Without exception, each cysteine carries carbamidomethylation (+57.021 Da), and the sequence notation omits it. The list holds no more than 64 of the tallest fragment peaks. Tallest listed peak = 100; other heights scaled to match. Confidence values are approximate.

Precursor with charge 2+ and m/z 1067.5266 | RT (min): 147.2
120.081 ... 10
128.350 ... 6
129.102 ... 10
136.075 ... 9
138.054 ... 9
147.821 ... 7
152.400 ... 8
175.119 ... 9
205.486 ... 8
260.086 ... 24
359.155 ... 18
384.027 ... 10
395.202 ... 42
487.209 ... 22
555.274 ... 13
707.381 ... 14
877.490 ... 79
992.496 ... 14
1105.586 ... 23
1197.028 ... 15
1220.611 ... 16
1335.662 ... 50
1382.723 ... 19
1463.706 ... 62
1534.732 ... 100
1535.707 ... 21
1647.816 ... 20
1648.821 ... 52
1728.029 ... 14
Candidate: SGDVQLAQDDIDGIQAIYGR - 90%
Formula: C90H144N26O34
Calculated monoisotopic mass: 2133.0338 Da
Mass error: +2.3 ppm
Intensity explained: 69%
Cleavages seen: 12 of 19
Protein match: Interstitial collagenase (MMP1, P03956)
Protein's organism: Homo sapiens
Identified fragments:
1534.732,y14
877.490,y8
1463.706,y13
1335.662,y12
395.202,y3
260.086,b3
1105.586,y10
487.209,b5
1647.816,y15
359.155,b4
1220.611,y11
707.381,y6
175.119,y1
136.075,Imm-Y

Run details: The sample material stems from Homo sapiens. Experimental condition: material: conditioned medium (secretome); treatment: normoxia (21% oxygen); time: 24 h; medium: serum-free DMEM; method: SILAC (heavy R10/K8 and light R0/K0, mixed 1:1); silac mix: bone tropic heavy, parental light. The technique used to fragment the peptides was HCD.